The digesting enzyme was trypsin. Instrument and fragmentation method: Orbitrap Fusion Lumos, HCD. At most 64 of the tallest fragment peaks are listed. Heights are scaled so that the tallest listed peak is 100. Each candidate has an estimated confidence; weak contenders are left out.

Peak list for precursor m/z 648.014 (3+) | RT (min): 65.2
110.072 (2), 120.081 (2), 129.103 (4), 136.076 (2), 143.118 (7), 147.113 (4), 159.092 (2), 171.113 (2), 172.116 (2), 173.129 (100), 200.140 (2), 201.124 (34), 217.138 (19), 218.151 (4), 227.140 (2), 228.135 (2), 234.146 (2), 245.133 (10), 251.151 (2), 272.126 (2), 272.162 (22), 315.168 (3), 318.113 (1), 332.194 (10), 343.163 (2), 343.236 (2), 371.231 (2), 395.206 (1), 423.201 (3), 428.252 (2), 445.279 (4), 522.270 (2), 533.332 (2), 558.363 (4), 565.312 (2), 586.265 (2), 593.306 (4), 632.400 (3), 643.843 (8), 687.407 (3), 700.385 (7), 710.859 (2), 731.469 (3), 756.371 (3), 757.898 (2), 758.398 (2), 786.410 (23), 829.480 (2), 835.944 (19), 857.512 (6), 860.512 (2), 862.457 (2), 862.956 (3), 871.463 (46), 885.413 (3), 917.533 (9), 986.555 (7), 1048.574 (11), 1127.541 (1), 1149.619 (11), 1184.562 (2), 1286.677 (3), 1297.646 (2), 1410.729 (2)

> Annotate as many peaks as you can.
imm H 110.07, y(1)-H2O 129.10, imm Y 136.08, int(AV-CO) 143.12, y(1) 147.11, int(AV) 171.11, a(2) 173.13, y(2)-H2O 200.14, b(2) 201.12, y(2) 218.15, int(IN) 228.14, int(LH) 251.15, int(VGD) 272.13, b(3) 272.16, y(3)-NH3 315.17, y(3) 332.19, int(AVGD) 343.16, a(4) 343.24, b(4) 371.23, int(GDLH) 423.20, b(5) 428.25, y(4) 445.28, y(5) 558.36, y(11)(2+) 643.84, y(6) 687.41, y(12)(2+) 700.39, y(13)(2+) 757.90, y(13)(2+) 13C 758.40, y(14)(2+) 786.41, y(15)(2+) 835.94, y(8) 857.51, y(16)-H2O(2+) 862.46, b(16)(2+) 862.96, y(16)(2+) 871.46, y(9) 986.56, y(10) 1149.62, y(11) 1286.68

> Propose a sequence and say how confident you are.
SLAVGDLHYEGLELINAK, 0.99
Another precursor seems to contribute: MLMGEVVSIVSK/2 at m/z 646.85, with y(2) 234.15, b(2) 245.13, y(5) 533.33, y(6) 632.40, y(7) 731.47, y(8) 860.51, y(9) 917.53, y(10) 1048.57